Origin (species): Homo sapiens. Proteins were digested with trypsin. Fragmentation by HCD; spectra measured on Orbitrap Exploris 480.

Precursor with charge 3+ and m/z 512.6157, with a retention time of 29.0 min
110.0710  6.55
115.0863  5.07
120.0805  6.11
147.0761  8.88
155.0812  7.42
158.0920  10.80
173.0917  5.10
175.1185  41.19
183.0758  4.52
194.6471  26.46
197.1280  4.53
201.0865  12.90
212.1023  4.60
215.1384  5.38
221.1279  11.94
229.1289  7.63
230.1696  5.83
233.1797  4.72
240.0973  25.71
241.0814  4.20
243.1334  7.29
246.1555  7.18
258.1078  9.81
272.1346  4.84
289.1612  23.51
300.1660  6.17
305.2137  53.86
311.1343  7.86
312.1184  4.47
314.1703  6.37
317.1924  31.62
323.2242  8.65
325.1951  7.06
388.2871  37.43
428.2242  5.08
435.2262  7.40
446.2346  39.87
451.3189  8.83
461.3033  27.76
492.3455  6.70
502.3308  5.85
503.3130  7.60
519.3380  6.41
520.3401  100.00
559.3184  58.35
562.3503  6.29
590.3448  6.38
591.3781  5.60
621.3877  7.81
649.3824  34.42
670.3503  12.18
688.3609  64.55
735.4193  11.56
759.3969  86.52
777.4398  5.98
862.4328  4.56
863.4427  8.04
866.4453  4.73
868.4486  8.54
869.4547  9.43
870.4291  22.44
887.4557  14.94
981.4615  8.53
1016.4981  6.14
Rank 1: SK[TMTpro]EQAELEAAR (99%)
Modified residues: a TMTpro tag on K2
Share of listed intensity explained: 71%
Cleavages seen: 9 of 10
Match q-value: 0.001
Protein: Plectin (PLEC, Q15149)
Position in protein: 2098-2108
Organism: Homo sapiens
Residues the ladder does not order: S1-K2
Explained peaks:
ion	m/z
b2	520.3401
y7	759.3969
y6	688.3609
y5	559.3184
intact tag	305.2137
y1	175.1185
y4	446.2346
b3	649.3824
y3	317.1924
EQ-H2O internal	240.0973
y8-NH3	870.4291
y8	887.4557
AE internal	201.0865
y6-H2O	670.3503
y1-NH3	158.0920
EQ internal	258.1078
a3	621.3877
y2-NH3	229.1289
b2-NH3	503.3130
y8-H2O^2	435.2262
EL internal	243.1334
y2	246.1555
b3^2	325.1951
a2	492.3455
AEL internal	314.1703
K[TMTpro]E internal	562.3503
y3-NH3	300.1660
y9	1016.4981
b4	777.4398
b2-H2O	502.3308
EL-CO internal	215.1384
AE-CO internal	173.0917
y4-H2O	428.2242
AE-H2O internal	183.0758